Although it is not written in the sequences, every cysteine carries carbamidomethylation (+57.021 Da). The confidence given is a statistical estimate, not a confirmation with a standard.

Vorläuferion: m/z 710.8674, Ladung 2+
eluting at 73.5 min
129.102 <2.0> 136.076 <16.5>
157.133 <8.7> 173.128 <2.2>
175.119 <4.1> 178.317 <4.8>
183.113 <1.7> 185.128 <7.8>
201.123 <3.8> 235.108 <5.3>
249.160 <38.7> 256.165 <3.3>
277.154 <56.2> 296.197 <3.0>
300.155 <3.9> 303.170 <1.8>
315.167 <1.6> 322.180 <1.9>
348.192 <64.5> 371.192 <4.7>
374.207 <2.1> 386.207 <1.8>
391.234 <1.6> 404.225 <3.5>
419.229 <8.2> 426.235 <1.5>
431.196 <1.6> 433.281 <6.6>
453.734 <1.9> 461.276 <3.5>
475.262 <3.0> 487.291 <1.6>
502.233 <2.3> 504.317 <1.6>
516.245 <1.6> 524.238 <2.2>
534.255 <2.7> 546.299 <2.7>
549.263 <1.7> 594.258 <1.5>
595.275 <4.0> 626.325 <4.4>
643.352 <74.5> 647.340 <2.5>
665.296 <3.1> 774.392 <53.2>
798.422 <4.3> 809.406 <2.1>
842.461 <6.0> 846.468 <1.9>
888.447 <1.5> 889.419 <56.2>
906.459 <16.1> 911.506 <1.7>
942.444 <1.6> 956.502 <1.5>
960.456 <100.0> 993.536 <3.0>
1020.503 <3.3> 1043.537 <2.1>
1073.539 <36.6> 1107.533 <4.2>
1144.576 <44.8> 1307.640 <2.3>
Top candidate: LYAIADMPAATQR
Reliability: confident
Competing matches: nothing close
Share of listed intensity explained: 86% | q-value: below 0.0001 | Measured neutral mass: 1419.720 Da
Explained peaks:
175.12: y1
404.23: y3
475.26: y4
546.30: y5
643.35: y6
322.18: y6 2+
774.39: y7
889.42: y8
960.46: y9
1073.54: y10
1144.58: y11
1307.64: y12
277.15: b2
348.19: b3
461.28: b4
647.34: b6
626.33: y6-NH3
942.44: y9-H2O
249.16: a2
433.28: a4
157.13: internal-AI-CO
185.13: internal-AI
235.11: internal-YA
256.17: internal-AIA
300.16: internal-IAD
371.19: internal-AIAD
419.23: internal-YAIA
431.20: internal-IADM
136.08: Y immonium

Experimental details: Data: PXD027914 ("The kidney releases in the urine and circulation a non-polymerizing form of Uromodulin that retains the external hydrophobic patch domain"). Sample conditions: organism: Homo sapiens; method: Orbitrap Fusion Lumos, trypsin digest, EThcD. Proteolysis was carried out with trypsin. Fragmentation technique: HCD.